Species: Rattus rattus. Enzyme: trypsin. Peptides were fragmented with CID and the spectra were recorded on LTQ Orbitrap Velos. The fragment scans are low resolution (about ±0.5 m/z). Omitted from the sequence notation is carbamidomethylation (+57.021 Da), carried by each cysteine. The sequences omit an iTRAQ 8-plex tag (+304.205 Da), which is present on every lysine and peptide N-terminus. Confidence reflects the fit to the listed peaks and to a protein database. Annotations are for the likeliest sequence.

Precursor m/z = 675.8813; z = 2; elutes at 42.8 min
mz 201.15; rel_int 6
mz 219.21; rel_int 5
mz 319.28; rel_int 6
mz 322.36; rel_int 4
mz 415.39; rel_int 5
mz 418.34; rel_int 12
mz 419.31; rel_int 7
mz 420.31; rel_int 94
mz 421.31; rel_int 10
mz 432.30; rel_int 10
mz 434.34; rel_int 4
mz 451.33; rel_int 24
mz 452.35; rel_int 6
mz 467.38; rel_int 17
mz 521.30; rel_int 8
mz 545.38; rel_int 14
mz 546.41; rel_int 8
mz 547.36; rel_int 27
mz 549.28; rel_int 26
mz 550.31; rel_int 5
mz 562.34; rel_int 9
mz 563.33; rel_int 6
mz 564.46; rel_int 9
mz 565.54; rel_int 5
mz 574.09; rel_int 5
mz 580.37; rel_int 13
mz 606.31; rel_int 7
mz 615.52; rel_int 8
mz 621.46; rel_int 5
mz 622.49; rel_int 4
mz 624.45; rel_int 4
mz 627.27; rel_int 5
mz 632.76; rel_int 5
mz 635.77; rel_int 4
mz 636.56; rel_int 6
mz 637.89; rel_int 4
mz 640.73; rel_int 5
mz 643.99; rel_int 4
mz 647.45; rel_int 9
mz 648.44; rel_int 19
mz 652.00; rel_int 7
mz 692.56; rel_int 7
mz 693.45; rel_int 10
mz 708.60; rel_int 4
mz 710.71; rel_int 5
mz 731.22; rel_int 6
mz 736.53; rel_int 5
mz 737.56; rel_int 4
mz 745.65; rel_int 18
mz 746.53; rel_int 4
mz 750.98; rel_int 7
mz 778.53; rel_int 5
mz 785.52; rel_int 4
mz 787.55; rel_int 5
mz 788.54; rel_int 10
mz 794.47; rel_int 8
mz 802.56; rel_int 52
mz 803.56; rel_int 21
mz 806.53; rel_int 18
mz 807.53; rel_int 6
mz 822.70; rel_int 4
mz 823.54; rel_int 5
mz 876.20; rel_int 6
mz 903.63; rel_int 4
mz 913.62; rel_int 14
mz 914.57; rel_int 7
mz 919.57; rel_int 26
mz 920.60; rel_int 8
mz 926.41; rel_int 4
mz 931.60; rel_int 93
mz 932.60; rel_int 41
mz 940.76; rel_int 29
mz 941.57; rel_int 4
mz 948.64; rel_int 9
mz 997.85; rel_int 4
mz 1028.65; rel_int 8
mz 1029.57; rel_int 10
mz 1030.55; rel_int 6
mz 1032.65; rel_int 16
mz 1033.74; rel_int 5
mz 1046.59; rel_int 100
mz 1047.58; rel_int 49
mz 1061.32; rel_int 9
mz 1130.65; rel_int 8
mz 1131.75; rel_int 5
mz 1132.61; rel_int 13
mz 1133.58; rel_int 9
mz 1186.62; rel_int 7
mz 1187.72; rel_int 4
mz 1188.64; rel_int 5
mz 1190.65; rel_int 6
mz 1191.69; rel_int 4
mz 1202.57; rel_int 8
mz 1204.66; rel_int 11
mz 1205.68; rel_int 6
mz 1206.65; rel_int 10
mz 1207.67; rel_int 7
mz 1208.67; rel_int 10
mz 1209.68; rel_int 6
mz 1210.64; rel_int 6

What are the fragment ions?
319.28 is y3 | 415.39 is y4-NH3 | 420.31 is b1 | 421.31 is b1 M+1 | 432.30 is y4 | 521.30 is a2 | 545.38 is y5 | 549.28 is b2 | 550.31 is b2 M+1 | 606.31 is b3 | 693.45 is b4 | 745.65 is y7 | 746.53 is y7 M+1 | 778.53 is a5 | 785.52 is y8-NH3 | 788.54 is b5-H2O | 802.56 is y8 | 803.56 is y8 M+1 | 806.53 is b5 | 807.53 is b5 M+1 | 913.62 is y9-H2O | 919.57 is b6 | 920.60 is b6 M+1 | 931.60 is y9 | 932.60 is y9 M+1 | 1032.65 is b7 | 1033.74 is b7 M+1

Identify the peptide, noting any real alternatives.
1. DEGSLLLGSR: 99%

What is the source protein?
Leucine-rich repeat-containing protein 41 (Lrrc41, Q5M9H1, Rattus norvegicus), residues 278 to 287.

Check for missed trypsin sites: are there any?
There are none.

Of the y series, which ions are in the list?
y3, y4, y5, y7, y8 and y9.

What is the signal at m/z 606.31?
m/z 606.31 is identified as b3, representing the first 3 residues (DEG), charge 1+.